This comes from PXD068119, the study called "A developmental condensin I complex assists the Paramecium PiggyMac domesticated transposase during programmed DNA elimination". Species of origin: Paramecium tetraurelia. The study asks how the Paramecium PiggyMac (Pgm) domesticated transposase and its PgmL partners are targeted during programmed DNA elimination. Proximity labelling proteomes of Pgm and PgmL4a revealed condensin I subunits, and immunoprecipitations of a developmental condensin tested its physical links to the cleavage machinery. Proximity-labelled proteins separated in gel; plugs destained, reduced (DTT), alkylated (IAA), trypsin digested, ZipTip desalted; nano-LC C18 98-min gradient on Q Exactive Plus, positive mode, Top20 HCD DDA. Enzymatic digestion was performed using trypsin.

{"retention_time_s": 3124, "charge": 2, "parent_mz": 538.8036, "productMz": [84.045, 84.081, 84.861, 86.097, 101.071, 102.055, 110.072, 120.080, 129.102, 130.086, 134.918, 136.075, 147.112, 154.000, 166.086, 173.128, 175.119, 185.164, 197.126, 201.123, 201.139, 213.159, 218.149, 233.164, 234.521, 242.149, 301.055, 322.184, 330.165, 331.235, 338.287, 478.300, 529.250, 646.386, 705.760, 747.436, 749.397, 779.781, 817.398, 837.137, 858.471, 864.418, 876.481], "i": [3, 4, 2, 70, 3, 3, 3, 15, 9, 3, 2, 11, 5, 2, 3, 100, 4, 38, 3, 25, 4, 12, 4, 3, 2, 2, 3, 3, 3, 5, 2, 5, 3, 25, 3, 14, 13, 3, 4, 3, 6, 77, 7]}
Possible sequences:
1) SLETPAFLAK: 99%
Precursor error: +1.2 ppm; Intensity explained: 60%; Backbone bonds with an ion: 7 of 9; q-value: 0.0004; Source protein: Uncharacterized protein (GSPATT00008760001, A0CNF1); Protein positions: 37-46; Taxon: Paramecium tetraurelia; Observed mass: 1075.593 Da
Assigned peaks: immonium E-H2O = 84.045, immonium K-NH3 = 84.081, immonium L/I = 86.097, immonium E = 102.055, immonium F = 120.080, y1-H2O = 129.102, y1-NH3 = 130.086, y1 = 147.112, a2 = 173.128, b2 = 201.123, y2 = 218.149, b3 = 330.165, y3 = 331.235, y4 = 478.300, y6 = 646.386, y7 = 747.436, y8-H2O = 858.471, y8 = 876.481